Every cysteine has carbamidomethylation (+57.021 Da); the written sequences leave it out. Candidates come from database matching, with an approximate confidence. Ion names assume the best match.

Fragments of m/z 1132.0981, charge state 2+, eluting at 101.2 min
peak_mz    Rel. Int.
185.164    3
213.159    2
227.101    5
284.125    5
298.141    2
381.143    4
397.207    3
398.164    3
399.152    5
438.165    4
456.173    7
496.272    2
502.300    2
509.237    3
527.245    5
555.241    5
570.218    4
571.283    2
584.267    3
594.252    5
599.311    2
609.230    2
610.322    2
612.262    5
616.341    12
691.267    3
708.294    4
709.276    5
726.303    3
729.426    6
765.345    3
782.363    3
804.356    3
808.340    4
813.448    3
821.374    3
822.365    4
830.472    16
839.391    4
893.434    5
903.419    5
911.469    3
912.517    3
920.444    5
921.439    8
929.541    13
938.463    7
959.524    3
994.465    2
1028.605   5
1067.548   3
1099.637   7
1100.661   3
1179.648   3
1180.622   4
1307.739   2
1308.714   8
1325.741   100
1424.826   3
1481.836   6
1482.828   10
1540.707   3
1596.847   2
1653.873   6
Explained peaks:
502.300  y4
616.341  y5
729.426  y6
830.472  y7
929.541  y8
1028.605  y9
1099.637  y10
1325.741  y12
1424.826  y13
1481.836  y14
1596.847  y15
1653.873  y16
213.159  b2
610.322  b6
782.363  b8
839.391  b9
938.463  b10
599.311  y5-NH3
813.448  y7-NH3
912.517  y8-NH3
1307.739  y12-H2O
1308.714  y12-NH3
765.345  b8-NH3
821.374  b9-H2O
822.365  b9-NH3
920.444  b10-H2O
921.439  b10-NH3
185.164  a2
227.101  int(PE)
284.125  int(GPE)
298.141  int(PEA)
397.207  int(VPEA)
398.164  int(NGPE)
399.152  int(PEGD)
456.173  int(PEGDG)
555.241  int(PEGDGV)
1482.828  y14 iso1
ID: VLNGPEGDGVPEAVVTLNNQIK
Conf.: 0.99
Alternatives: nothing close
Molecular formula: C98H163N27O34; Calculated monoisotopic mass: 2262.1856 Da; Mass error: -1.7 ppm; Residues the ladder does not order: V1-L2, N3-E6, P11-E12, N19-K22

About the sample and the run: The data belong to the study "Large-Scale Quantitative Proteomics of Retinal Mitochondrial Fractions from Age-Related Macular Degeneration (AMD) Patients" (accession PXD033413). The sample material stems from Homo sapiens. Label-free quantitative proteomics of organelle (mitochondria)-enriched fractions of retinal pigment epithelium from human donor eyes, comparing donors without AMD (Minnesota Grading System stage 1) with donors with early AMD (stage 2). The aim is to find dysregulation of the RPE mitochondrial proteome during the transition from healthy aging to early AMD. Sample conditions: material: retinal pigment epithelium, organelle-enriched fraction; clinical group: early AMD (Minnesota Grading System stage 2). Digestion: trypsin. Which instrument? Orbitrap Fusion Lumos.